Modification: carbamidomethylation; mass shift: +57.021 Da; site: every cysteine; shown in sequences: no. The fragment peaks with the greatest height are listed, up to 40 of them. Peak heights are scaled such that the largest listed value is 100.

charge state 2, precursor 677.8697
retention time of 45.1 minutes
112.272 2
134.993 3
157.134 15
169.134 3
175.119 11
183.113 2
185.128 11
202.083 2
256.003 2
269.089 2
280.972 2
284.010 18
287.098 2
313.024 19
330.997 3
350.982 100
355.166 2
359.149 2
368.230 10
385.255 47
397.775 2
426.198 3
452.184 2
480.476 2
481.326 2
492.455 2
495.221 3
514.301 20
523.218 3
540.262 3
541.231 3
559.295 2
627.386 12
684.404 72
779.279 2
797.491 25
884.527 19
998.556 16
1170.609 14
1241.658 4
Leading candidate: LAGDNSLGLEPLR, probability 0.99
Precursor mass error: -0.3 ppm | Protein: E3 ubiquitin-protein ligase RNF130 (RNF130, Q86XS8) | Location: 346-358 | Observed mass: 1353.725 Da | Order taken from the database: G3-D4, P11-L12
Identified fragments:
112.272 2 = ?
134.993 3 = ?
157.134 15 = a2
169.134 3 = ?
175.119 11 = y1
183.113 2 = ?
185.128 11 = b2
202.083 2 = NS internal
256.003 2 = ?
269.089 2 = ?
280.972 2 = ?
284.010 18 = ?
287.098 2 = GDN internal
313.024 19 = ?
330.997 3 = ?
350.982 100 = ?
355.166 2 = ?
359.149 2 = ?
368.230 10 = y3-NH3
385.255 47 = y3
397.775 2 = ?
426.198 3 = ?
452.184 2 = ?
480.476 2 = ?
481.326 2 = ?
492.455 2 = ?
495.221 3 = ?
514.301 20 = y4
523.218 3 = ?
540.262 3 = ?
541.231 3 = b6-NH3
559.295 2 = ?
627.386 12 = y5
684.404 72 = y6
779.279 2 = ?
797.491 25 = y7
884.527 19 = y8
998.556 16 = y9
1170.609 14 = y11
1241.658 4 = y12

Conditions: In terms of species, the sample is from Homo sapiens. MS/MS fragmentation: HCD.